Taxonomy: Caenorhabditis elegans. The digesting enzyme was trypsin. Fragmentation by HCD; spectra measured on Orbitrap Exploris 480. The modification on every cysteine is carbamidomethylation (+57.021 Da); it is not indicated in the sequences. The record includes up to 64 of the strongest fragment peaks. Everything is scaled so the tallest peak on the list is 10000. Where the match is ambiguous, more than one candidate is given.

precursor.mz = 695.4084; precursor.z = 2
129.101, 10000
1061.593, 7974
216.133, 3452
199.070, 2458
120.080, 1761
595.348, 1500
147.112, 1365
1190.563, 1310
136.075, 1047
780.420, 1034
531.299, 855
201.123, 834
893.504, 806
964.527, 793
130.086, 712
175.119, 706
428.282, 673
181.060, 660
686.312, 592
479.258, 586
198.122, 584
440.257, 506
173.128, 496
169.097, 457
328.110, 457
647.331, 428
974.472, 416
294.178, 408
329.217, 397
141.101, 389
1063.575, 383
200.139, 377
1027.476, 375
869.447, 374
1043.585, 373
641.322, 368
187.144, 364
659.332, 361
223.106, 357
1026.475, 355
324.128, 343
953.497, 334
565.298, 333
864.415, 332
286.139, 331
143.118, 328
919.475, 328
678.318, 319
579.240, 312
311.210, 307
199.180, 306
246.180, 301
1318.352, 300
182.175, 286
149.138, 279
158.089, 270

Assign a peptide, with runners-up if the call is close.
1) LSKPAISLTNAFK	secure

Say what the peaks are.
* 147.112 = y1
* 294.178 = y2
* 479.258 = y4
* 780.420 = y7
* 893.504 = y8
* 1061.593 = y10
* 531.299 = y10²⁺
* 595.348 = y11²⁺
* 201.123 = b2
* 329.217 = b3
* 129.101 = y1-H2O
* 130.086 = y1-NH3
* 1043.585 = y10-H2O
* 311.210 = b3-H2O
* 173.128 = a2
* 120.080 = F immonium

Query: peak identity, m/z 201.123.
The m/z 201.123 peak is b2, meaning the first 2 residues (LS), charge 1+.

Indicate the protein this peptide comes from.
TOG domain-containing protein (gcn-1, B3CJ34), residues 418 to 430.

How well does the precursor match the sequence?
Against the calculated m/z of 695.4087, the error is -0.4 ppm.